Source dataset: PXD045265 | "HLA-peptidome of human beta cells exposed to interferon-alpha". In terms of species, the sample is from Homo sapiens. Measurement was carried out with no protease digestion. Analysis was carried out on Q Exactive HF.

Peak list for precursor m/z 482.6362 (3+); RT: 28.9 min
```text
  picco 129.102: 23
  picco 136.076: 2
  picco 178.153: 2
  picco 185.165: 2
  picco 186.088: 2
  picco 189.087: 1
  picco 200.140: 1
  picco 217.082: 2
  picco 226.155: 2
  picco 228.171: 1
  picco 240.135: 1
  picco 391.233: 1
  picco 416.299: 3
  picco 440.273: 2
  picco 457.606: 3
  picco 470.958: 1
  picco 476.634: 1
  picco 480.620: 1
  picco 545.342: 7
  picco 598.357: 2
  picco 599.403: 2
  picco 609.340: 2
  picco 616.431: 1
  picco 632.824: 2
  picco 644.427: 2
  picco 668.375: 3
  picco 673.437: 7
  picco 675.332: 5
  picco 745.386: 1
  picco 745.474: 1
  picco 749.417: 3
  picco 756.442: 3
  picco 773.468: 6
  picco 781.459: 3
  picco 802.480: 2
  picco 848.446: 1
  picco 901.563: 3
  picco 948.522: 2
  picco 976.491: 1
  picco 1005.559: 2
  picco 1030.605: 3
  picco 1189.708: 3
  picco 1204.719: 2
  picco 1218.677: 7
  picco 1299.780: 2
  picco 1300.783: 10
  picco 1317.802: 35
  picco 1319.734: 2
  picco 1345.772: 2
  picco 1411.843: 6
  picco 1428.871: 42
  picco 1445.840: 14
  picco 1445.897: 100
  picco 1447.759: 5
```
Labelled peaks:
- y3+, 416.299
- y4+, 545.342
- y5+, 673.437
- y6+, 802.480
- y9+, 1204.719
- y10+, 1317.802
- b5+, 644.427
- b6+, 773.468
- b7+, 901.563
- b8+, 1030.605
- b10+, 1299.780
- y1-H2O+, 129.102
- y3-NH3++, 200.140
- y10-NH3+, 1300.783
- b6-NH3+, 756.442
- a5+, 616.431
- a6+, 745.474
- precursor-H2O+++, 476.634
- precursor+, 1445.897
Best candidate: KLRFVEKEIRK, 0.99
Mods: none
Elemental formula: C66H116N20O16
Monoisotopic mass: 1444.8878 Da
Precursor mass error: -0.7 ppm
Share of listed intensity explained: 62%
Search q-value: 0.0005
Protein match: V-type proton ATPase 116 kDa subunit a 1 (ATP6V0A1, Q93050)
Taxon: Homo sapiens